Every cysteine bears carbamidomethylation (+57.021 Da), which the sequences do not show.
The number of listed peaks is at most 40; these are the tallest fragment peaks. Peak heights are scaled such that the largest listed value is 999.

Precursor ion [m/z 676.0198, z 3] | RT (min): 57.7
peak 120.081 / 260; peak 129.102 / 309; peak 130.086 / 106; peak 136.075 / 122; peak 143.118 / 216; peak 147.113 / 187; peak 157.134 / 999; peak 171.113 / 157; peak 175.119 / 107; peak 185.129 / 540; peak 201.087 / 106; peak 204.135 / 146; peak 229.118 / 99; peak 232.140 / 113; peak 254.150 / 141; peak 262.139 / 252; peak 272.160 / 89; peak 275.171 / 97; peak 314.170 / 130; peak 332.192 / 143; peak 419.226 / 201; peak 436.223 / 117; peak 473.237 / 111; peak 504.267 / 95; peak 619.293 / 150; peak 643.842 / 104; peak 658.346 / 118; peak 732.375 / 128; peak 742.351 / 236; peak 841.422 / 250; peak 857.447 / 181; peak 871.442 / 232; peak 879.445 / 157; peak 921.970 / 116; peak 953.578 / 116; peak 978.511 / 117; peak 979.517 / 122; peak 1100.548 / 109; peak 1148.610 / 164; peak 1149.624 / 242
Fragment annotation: y1 +K 147.113, y2 +D 262.139, y4 +EI 504.267, y5 +D 619.293, y6 +I 732.375, y7 +F 879.445, y8 +V 978.511, y10 +GI 1148.610, b2 +AL 185.129, b3 +E 314.170, y1-H2O 129.102, y1-NH3 130.086, a2 157.134, int. AV-CO 143.118, int. AV 171.113, int. EA 201.087, int. VE 229.118, immonium F 120.081, y8 iso1 979.517
Candidate: ALEAVEQHGIVFIDEIDK, 0.99
Calculated monoisotopic mass: 2025.0419 Da
Precursor error: -2.1 ppm
Share of listed intensity explained: 58%
Precursor neutral mass: 2025.038 Da
Residues whose order the peaks leave open: A1-L2, A4-H8, G9-I10, E15-I16

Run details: Enzymatic digestion was performed using trypsin. Mass spectrometer Q Exactive Plus, fragmentation HCD.